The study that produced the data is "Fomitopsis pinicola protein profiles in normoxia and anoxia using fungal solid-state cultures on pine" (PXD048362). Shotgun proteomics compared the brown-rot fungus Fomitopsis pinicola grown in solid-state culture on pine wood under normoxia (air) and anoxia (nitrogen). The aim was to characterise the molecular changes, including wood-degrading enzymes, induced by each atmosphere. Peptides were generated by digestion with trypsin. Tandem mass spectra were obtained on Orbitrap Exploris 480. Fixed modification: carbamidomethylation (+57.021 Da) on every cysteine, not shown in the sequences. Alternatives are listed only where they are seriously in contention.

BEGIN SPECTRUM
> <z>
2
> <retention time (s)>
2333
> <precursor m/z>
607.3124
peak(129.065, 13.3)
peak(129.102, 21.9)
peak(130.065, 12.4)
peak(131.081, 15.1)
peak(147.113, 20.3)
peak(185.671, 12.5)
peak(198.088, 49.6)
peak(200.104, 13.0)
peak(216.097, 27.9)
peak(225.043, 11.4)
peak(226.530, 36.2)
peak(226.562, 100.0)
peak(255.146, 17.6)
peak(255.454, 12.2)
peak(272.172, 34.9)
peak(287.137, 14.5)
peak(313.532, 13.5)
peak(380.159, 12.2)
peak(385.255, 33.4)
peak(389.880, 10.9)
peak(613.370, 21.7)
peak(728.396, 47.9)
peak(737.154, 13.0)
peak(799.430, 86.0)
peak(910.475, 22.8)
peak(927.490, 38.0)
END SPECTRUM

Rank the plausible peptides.
- ASGAQADLDLPR (99%)

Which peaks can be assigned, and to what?
ion	m/z
internal GA	129.07
a2	131.08
b3-H2O	198.09
internal AQ	200.10
b3	216.10
y2-NH3	255.15
y2	272.17
b4	287.14
y3	385.26
y5	613.37
y6	728.40
y7	799.43
y8-NH3	910.48
y8	927.49

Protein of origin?
P-loop containing nucleoside triphosphate hydrolase protein (DAEQUDRAFT_714663, A0A165N7E6, Daedalea quercina), residues 33 to 44; it is shared, with other genes numbering 1.

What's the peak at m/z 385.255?
The annotation at m/z 385.255 is y3, which stands for the last 3 residues (LPR), charge 1+.

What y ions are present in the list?
y2, y3, y5, y6, y7 and y8.

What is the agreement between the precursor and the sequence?
Calculation gives m/z 607.3122, hence an error of +0.3 ppm.